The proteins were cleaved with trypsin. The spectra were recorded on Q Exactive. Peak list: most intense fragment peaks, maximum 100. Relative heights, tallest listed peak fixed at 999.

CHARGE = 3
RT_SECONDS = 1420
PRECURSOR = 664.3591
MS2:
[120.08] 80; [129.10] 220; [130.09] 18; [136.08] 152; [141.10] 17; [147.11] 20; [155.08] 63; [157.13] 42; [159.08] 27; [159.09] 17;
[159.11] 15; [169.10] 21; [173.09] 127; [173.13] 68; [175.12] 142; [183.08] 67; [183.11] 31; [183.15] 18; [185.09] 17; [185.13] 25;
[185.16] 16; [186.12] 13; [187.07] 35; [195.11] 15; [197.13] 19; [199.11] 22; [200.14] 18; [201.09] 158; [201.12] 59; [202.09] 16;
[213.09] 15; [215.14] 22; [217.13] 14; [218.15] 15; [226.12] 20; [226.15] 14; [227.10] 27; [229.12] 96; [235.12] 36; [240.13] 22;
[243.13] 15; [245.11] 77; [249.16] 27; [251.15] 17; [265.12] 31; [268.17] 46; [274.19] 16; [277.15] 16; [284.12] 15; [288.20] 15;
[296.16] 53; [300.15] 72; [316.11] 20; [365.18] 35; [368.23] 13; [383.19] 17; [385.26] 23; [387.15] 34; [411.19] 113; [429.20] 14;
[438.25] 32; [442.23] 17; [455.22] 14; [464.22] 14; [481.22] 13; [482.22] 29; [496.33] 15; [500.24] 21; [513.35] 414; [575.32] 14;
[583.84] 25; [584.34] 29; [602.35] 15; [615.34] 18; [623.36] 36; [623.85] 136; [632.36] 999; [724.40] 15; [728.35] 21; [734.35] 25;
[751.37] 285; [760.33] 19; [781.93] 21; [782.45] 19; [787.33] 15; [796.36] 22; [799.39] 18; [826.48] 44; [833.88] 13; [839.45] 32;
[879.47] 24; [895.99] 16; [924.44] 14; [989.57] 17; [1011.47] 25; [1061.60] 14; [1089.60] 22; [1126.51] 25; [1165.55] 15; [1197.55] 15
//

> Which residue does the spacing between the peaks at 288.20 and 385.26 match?
The residue matching the gap of 97.06 is proline (P), residue mass 97.05.

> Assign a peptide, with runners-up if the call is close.
#1 EAIDAIDPPSRPTDKPLR - confident

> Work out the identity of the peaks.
{"y11^2": 632.36, "y4": 513.35, "b2": 201.09, "y1": 175.12, "y11-NH3^2": 623.85, "a2": 173.09, "b4-H2O": 411.19, "int. ID": 229.12, "int. AID": 300.15, "b2-H2O": 183.08, "int. ID-CO": 201.12, "b3-H2O": 296.16, "y7": 826.48, "int. AI-CO": 157.13, "y11-H2O^2": 623.36, "int. DA": 187.07, "int. PPSR": 438.25, "y15^2": 839.45, "b5-H2O": 482.22, "y10^2+i": 584.34, "int. DA-CO": 159.08, "y10^2": 583.84, "int. AI": 185.13, "y3": 385.26, "int. PT": 199.11, "b5": 500.24, "b7": 728.35, "y14^2": 781.93, "int. PS": 185.09, "b2+i": 202.09, "y16^2": 895.99, "y2": 288.20, "y4-NH3": 496.33, "int. PP": 195.11, "int. DP": 213.09, "int. KP": 226.15, "y10-NH3^2": 575.32, "b4": 429.20, "y3-NH3": 368.23}

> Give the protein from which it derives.
Elongation factor 1-alpha (AA0117_g7114, A0A177DU31, Alternaria alternata), residues 227 to 244; it is shared, with other genes numbering 11.

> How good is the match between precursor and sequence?
The calculated m/z comes out at 664.3567, for an error of +3.6 ppm.

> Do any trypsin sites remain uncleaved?
Count: 0.

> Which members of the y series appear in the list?
y1, y2, y3, y4, y7, y10, y11, y14, y15 and y16.